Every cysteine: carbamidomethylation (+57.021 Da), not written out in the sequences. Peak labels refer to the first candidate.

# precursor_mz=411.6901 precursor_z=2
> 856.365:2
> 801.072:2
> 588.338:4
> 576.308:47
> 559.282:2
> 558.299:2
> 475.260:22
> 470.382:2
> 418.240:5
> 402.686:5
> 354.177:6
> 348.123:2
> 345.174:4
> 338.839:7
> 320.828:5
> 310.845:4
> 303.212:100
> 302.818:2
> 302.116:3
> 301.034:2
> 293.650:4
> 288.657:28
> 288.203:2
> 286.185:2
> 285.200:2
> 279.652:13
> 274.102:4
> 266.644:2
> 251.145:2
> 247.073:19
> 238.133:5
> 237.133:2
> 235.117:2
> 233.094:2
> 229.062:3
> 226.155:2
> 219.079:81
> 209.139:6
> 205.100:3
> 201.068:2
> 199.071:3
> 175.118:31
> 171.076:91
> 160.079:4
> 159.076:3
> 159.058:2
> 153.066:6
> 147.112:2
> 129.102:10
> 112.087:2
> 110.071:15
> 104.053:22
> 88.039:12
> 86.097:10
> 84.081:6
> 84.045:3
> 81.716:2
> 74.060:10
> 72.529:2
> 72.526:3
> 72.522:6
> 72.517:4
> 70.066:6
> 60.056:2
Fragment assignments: 175.118 y1 | 303.212 y2 | 418.240 y3 | 475.260 y4 | 238.133 y4(2+) | 576.308 y5 | 288.657 y5(2+) | 354.177 y6(2+) | 247.073 b2 | 348.123 b3 | 285.200 y2-18 | 286.185 y2-17 | 558.299 y5-18 | 559.282 y5-17 | 279.652 y5-18(2+) | 345.174 y6-18(2+) | 229.062 b2-18 | 88.039 a1 | 219.079 a2 | 402.686 precursor-18(2+) | 159.076 internal TG | 205.100 internal MT-28 | 233.094 internal MT | 274.102 internal TGD | 74.060 imm T | 84.081 imm K-17 | 104.053 imm M | 112.087 imm R-17
Possible peptides:
  DMTGDKR - 0.99
Formula: C31H55N11O13S
Matched intensity: 66%
Bond coverage: 6 of 6
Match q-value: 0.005
Measured neutral mass: 821.366 Da
Residues the ladder does not order: none

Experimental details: The sample is from Nitrospira moscoviensis. Enzyme used for proteolysis: trypsin. Mass spectrometer: Q Exactive.